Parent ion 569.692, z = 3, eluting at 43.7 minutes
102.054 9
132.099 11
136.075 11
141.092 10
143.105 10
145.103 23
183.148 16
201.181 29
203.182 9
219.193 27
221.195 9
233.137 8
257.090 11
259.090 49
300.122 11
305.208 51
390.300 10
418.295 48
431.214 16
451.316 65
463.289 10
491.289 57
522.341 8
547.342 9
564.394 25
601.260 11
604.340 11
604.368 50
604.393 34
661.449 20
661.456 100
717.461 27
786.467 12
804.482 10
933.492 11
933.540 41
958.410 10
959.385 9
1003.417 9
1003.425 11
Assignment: [iTRAQ8plex]-WLISEIPLK[iTRAQ8plex]
Probability correct: 99%
Modifications: an iTRAQ 8-plex tag on the N-terminus and an iTRAQ 8-plex tag on K9 | Monoisotopic mass: 1706.0592 Da | Explained intensity: 45% | Backbone bonds with an ion: 8 of 8 | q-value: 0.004 | Protein match: MHD domain-containing protein (Ahy_B01g055086, A0A445AV21) | Protein's organism: Arachis hypogaea | Measured neutral mass: 1706.054 Da
Peaks accounted for:
y3	661.456
y1	451.316
b1	491.289
b2	604.368
b5	933.540
b3	717.461
y2	564.394
b4-H2O	786.467
a1	463.289
b4	804.482
imm(E)	102.054

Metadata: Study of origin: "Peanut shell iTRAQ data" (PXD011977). The material is from Arachis hypogaea. Sample details: run type: fraction series; material: shell; extract: high-pH reversed-phase peptide fraction; itraq channels: mixed treatment conditions. The protein sample was treated with trypsin for digestion. Instrument: TripleTOF 5600.